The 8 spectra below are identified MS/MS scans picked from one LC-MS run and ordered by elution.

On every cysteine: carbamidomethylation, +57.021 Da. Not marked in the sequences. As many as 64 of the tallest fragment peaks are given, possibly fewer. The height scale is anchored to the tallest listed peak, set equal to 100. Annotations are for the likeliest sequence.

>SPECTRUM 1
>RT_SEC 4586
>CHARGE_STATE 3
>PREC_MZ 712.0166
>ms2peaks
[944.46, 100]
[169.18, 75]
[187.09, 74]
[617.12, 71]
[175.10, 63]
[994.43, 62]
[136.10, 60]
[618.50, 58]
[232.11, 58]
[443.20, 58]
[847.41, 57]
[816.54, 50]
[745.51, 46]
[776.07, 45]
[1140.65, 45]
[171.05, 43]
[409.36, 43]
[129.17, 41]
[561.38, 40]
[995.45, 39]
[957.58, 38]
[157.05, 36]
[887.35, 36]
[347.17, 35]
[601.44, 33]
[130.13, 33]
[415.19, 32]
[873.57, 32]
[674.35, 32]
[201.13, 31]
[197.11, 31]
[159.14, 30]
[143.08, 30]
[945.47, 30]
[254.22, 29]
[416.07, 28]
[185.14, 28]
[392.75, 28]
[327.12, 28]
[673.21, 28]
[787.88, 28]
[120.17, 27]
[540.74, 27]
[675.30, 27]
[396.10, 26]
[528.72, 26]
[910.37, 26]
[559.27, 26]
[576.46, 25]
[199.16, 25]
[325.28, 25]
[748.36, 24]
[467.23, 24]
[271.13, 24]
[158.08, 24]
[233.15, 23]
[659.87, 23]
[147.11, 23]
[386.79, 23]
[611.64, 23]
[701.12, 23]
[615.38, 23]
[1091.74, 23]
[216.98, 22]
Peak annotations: 175.10 -> y1, 232.11 -> y2, 347.17 -> y3, 561.38 -> y5, 674.35 -> y6, 745.51 -> y7, 816.54 -> y8, 887.35 -> y9, 944.46 -> y10, 1140.65 -> y12, 673.21 -> y14^2+, 443.20 -> b4, 271.13 -> b5^2+, 847.41 -> b8, 994.43 -> b9, 659.87 -> b13^2+, 787.88 -> b16^2+, 157.05 -> y1-18, 615.38 -> b12-18^2+, 120.17 -> immonium F, 136.10 -> immonium Y, 945.47 -> y10 isotope, 995.45 -> b9 isotope
Rank 1: HAYAPYSGFPVGAAALVDDGR
Posterior probability: 99%
Not ruled out: -
Residues the ladder does not order: H1-A4, Y6-S7, P10-V11, V17-D18

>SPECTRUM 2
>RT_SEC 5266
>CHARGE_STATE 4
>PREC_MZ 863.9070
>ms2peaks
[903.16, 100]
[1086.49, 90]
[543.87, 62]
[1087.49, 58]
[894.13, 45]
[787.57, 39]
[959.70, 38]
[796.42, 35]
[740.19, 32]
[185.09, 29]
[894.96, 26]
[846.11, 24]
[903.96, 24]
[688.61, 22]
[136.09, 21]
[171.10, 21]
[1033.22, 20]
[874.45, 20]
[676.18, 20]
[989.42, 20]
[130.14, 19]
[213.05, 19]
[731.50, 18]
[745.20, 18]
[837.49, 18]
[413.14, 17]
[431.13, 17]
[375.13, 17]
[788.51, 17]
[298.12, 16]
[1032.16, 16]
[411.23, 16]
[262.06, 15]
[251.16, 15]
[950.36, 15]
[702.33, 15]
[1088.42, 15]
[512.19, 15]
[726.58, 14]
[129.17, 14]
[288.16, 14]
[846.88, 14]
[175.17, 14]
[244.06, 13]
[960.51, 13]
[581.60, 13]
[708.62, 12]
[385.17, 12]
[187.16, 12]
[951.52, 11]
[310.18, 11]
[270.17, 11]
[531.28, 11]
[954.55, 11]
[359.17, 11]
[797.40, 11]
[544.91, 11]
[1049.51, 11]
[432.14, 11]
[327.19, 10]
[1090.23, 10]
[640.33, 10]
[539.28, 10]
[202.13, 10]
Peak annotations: 310.18 -> y2, 411.23 -> y3, 539.28 -> y4, 270.17 -> y4^2+, 702.33 -> y5, 874.45 -> y7, 989.42 -> y8, 1086.49 -> y9, 543.87 -> y9^2+, 431.13 -> b3, 676.18 -> b11^2+, 740.19 -> b13^2+, 796.42 -> b14^2+, 846.11 -> b15^2+, 903.16 -> b16^2+, 959.70 -> b17^2+, 1033.22 -> b18^2+, 1090.23 -> b19^2+, 129.17 -> y1-18, 130.14 -> y1-17, 298.12 -> b2-18, 413.14 -> b3-18, 512.19 -> b4-18, 288.16 -> a2, 136.09 -> immonium Y, 1087.49 -> y9 isotope
Rank 1: EWDVLLHADRDGALVNLM(+15.99)NSTPDGDYQTYK
Posterior probability: 99%
Not ruled out: -
Residues the ladder does not order: E1-D3, V4-D11, G12-A13, S20-T21, G24-D25, Y29-K30

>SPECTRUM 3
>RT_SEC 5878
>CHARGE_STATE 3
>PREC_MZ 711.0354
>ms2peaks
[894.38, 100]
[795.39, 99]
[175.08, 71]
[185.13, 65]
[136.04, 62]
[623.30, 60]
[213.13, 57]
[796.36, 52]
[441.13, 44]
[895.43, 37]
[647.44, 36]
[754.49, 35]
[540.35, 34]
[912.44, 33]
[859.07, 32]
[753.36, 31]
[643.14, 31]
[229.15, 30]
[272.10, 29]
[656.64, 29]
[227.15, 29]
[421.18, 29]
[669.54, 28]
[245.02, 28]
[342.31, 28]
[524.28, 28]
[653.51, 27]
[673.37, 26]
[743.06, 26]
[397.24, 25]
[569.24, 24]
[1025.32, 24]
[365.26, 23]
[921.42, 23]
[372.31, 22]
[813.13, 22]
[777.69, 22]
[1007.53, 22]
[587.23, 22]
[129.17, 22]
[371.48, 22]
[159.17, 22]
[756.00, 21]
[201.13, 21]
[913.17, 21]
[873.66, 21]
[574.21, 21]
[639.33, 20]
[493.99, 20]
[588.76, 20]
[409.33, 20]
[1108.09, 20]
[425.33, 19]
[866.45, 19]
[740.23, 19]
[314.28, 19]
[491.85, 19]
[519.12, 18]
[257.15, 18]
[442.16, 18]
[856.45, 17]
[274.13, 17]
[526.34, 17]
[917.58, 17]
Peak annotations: 175.08 -> y1, 274.13 -> y2, 524.28 -> y4, 623.30 -> y5, 795.39 -> y7, 894.38 -> y8, 1007.53 -> y9, 213.13 -> b2, 257.15 -> y2-17, 185.13 -> a2, 397.24 -> a4, 136.04 -> immonium Y, 796.36 -> y7 isotope, 895.43 -> y8 isotope
Rank 1: VIPDEVVDDAAIVGDVSYVR
Posterior probability: 99%
Not ruled out: -
Residues the ladder does not order: V1-I2, P3-A11, G14-D15, S17-Y18

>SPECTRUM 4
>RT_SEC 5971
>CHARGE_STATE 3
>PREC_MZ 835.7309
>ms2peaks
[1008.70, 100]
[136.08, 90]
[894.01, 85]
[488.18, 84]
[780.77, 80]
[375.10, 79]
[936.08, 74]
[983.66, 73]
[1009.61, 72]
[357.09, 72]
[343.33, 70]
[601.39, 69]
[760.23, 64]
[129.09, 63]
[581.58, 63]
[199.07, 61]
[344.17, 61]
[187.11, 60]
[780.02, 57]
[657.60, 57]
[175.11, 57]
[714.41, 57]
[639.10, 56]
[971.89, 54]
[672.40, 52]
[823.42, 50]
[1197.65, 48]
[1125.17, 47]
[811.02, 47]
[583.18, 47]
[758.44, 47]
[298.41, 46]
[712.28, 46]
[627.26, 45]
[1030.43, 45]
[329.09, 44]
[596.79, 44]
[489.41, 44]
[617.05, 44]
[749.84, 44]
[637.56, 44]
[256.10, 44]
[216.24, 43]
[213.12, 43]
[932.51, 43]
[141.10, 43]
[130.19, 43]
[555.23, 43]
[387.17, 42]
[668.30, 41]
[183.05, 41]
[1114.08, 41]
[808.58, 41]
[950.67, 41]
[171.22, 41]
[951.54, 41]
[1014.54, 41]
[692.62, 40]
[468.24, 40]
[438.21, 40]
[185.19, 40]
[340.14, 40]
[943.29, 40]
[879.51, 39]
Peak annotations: 175.11 -> y1, 375.10 -> y3, 488.18 -> y4, 601.39 -> y5, 672.40 -> y6, 1030.43 -> y9, 136.08 -> immonium Y
Rank 1: TELWAYQPDEELDNEALIAER
Posterior probability: 90%
Not ruled out: -
Residues the ladder does not order: T1-L12, D13-E15, A19-E20

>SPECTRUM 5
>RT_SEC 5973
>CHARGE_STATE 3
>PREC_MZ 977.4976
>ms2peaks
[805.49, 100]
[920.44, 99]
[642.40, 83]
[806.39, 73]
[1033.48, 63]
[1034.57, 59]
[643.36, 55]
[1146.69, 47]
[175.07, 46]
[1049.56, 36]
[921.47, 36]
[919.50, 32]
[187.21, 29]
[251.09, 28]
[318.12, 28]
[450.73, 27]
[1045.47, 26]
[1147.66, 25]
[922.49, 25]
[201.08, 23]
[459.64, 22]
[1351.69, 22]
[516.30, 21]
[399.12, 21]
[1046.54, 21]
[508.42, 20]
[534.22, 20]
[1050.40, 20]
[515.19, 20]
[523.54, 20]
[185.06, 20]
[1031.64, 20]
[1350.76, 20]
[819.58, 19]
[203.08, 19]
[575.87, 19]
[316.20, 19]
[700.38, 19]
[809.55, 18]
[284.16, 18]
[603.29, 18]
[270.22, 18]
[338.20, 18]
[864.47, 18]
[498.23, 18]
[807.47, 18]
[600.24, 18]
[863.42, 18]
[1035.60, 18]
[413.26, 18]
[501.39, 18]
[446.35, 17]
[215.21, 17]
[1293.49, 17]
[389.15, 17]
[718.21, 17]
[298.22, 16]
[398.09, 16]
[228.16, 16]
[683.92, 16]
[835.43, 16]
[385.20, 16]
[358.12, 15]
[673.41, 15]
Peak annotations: 175.07 -> y1, 642.40 -> y6, 805.49 -> y7, 920.44 -> y8, 1033.48 -> y9, 1146.69 -> y10, 1350.76 -> y12, 251.09 -> b2, 338.20 -> b3, 534.22 -> b5, 835.43 -> b8, 1049.56 -> b10, 575.87 -> b11^2+, 819.58 -> b16^2+, 358.12 -> y3-17, 516.30 -> b5-18, 1031.64 -> b10-18, 921.47 -> y8 isotope, 1050.40 -> b10 isotope, 1147.66 -> y10 isotope
Rank 1: LHSPVAETTITVDSEGFILDYPGLAER
Posterior probability: 99%
Not ruled out: -
Residues the ladder does not order: L1-H2, P4-V5, A6-T8, T9-I10, V12-E15, P22-E26

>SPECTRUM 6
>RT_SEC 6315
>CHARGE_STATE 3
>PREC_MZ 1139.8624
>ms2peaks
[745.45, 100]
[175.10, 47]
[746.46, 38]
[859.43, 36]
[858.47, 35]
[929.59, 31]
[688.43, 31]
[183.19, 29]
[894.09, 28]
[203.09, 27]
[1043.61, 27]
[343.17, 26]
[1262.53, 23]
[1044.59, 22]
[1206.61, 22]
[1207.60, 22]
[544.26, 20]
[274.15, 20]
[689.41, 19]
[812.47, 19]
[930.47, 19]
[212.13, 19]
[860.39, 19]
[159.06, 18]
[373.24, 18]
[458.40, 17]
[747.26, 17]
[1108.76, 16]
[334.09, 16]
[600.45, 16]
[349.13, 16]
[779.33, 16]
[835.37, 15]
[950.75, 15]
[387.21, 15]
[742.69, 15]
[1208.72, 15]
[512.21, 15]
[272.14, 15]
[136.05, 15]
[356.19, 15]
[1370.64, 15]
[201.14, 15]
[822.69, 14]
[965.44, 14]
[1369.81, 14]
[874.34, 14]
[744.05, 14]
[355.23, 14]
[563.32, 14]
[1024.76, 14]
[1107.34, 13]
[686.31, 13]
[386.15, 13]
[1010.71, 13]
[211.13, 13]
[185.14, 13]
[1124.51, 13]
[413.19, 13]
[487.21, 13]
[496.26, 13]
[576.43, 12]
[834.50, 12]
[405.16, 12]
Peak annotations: 175.10 -> y1, 405.16 -> y3, 688.43 -> y6, 745.45 -> y7, 373.24 -> y7^2+, 858.47 -> y8, 929.59 -> y9, 1043.61 -> y10, 1206.61 -> y11, 203.09 -> b2, 387.21 -> y3-18, 185.14 -> b2-18, 343.17 -> b4-18, 274.15 -> b3 or y2, 136.05 -> immonium Y, 746.46 -> y7 isotope, 930.47 -> y9 isotope, 1044.59 -> y10 isotope
Rank 1: MAASAPDAETHQDDDPLFADIYNAIGPSVMVR
Posterior probability: 90%
Not ruled out: -
Residues the ladder does not order: M1-A2, A3-I21, P27-V29, M30-V31

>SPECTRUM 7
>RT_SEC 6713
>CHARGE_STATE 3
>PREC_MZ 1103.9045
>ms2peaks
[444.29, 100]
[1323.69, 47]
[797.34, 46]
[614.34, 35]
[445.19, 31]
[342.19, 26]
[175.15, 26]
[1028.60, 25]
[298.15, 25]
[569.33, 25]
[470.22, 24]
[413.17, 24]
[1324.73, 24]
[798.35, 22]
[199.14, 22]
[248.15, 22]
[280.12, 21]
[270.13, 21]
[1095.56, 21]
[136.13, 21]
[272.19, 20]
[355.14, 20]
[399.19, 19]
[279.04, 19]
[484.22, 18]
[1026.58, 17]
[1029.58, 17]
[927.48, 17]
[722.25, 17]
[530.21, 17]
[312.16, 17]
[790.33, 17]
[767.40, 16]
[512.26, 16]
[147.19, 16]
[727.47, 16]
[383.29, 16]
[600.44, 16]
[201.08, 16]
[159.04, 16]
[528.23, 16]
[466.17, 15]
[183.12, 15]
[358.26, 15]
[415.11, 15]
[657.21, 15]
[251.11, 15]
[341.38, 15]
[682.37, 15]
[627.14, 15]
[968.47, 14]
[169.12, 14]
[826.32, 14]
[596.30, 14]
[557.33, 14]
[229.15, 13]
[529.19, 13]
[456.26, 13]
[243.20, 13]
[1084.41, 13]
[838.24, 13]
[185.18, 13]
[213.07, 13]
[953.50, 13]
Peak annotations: 147.19 -> y1, 248.15 -> y2, 444.29 -> y4, 557.33 -> y5, 614.34 -> y6, 727.47 -> y7, 1026.58 -> y10, 1323.69 -> y13, 175.15 -> b2, 456.26 -> b5, 270.13 -> b3-18, 136.13 -> immonium Y, 445.19 -> y4 isotope, 1324.73 -> y13 isotope
Rank 1: SSIPAADDVLDPDEAVYDLPTVADILGIPVTK
Posterior probability: 90%
Not ruled out: -
Residues the ladder does not order: I3-A5, A6-L19, P20-V22, A23-I25, P29-V30

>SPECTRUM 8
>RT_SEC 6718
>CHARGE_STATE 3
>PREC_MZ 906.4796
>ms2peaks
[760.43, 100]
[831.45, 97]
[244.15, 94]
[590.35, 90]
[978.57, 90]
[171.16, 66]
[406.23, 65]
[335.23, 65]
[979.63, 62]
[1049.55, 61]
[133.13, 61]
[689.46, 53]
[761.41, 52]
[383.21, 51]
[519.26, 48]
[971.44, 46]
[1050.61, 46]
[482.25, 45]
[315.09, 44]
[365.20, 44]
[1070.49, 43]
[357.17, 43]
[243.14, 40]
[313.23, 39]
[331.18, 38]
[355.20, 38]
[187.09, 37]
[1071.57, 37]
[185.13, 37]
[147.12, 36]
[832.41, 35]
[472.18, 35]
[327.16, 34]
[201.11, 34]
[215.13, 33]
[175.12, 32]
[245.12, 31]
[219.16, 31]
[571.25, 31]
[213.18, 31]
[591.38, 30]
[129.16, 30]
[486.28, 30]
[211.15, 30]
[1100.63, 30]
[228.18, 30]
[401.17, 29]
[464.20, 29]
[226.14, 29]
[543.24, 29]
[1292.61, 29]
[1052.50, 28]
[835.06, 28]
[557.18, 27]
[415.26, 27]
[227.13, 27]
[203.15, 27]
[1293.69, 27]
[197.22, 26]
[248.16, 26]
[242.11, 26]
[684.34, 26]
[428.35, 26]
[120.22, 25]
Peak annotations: 147.12 -> y1, 248.16 -> y2, 335.23 -> y3, 406.23 -> y4, 519.26 -> y5, 590.35 -> y6, 689.46 -> y7, 760.43 -> y8, 831.45 -> y9, 978.57 -> y10, 1049.55 -> y11, 1292.61 -> y13, 187.09 -> b2, 401.17 -> b4, 971.44 -> b9, 486.28 -> b9^2+, 1070.49 -> b10, 835.06 -> b15^2+, 383.21 -> b4-18, 482.25 -> b5-18, 1052.50 -> b10-18 or y20^2+, 120.22 -> immonium F, 591.38 -> y6 isotope, 761.41 -> y8 isotope, 832.41 -> y9 isotope, 1050.61 -> y11 isotope, 1071.57 -> b10 isotope, 1293.69 -> y13 isotope
Rank 1: EGITVDQLDVIEINEAFAAVALASTK
Posterior probability: 99%
Not ruled out: -
Residues the ladder does not order: E1-G2, I3-T4, V5-D9, I11-I13, N14-E15

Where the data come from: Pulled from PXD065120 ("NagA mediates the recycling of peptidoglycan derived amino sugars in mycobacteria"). This one is from Mycolicibacterium smegmatis. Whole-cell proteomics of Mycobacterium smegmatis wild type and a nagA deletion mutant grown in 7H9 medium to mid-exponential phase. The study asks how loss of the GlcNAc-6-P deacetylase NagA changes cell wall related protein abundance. Sample conditions: material: whole cells; medium: Middlebrook 7H9; time: mid-exponential phase (OD600 0.8); genotype: nagA deletion mutant. Digestion enzyme: trypsin. These spectra were measured on Orbitrap Fusion. The fragment scans are low resolution (about ±0.5 m/z).